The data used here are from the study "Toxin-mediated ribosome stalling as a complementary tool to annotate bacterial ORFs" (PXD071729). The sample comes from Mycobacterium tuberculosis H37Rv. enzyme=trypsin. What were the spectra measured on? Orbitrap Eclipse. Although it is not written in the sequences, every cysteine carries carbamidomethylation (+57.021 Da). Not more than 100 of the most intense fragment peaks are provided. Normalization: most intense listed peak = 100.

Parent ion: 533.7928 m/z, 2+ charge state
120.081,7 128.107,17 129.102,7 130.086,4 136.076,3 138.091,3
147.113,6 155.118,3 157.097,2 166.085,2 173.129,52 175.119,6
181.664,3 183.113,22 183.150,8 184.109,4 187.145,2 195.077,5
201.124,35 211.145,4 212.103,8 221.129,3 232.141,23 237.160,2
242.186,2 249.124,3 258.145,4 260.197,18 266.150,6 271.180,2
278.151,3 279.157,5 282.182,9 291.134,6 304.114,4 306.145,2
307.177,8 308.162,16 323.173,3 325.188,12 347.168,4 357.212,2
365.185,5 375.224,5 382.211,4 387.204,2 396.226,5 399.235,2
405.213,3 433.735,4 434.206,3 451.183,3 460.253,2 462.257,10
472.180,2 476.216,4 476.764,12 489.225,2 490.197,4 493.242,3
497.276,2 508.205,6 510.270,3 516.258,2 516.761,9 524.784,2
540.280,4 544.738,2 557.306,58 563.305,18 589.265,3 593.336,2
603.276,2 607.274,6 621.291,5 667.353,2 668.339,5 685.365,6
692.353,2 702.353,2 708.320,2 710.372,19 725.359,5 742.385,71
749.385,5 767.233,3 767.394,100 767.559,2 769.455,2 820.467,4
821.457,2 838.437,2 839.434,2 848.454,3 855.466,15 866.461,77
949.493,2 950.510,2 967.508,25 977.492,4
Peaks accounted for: 120.081: imm(F) | 129.102: y1-H2O | 130.086: y1-NH3 | 147.113: y1 | 157.097: VG internal | 173.129: a2 | 183.113: b2-H2O | 201.124: b2 | 221.129: FT-CO internal | 242.186: y2-H2O | 249.124: FT internal | 258.145: TVG internal | 260.197: y2 | 282.182: b3-H2O | 304.114: TSD internal | 306.145: GFT internal | 357.212: b4 | 375.224: y3 | 405.213: TVGF internal | 433.735: y8 2+ | 451.183: FTSD internal | 462.257: y4 | 524.784: parent-H2O 2+ | 563.305: y5 | 710.372: y6 | 749.385: y7-H2O | 767.394: y7 | 848.454: y8-H2O | 866.461: y8 | 949.493: y9-H2O | 967.508: y9
Best hit: VTVGFTSDIK - very high
Elemental formula: C48H79N11O16
Calculated monoisotopic mass: 1065.5706 Da
Mass error: +0.4 ppm
Explained intensity: 51%
Backbone bonds with an ion: 9 of 9
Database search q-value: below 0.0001
Protein match: Long-chain-fatty-acid--CoA ligase FadD15 (fadD15, O53521)
Organism: Mycobacterium tuberculosis
Measured neutral mass: 1065.571 Da
Residues whose order the peaks leave open: none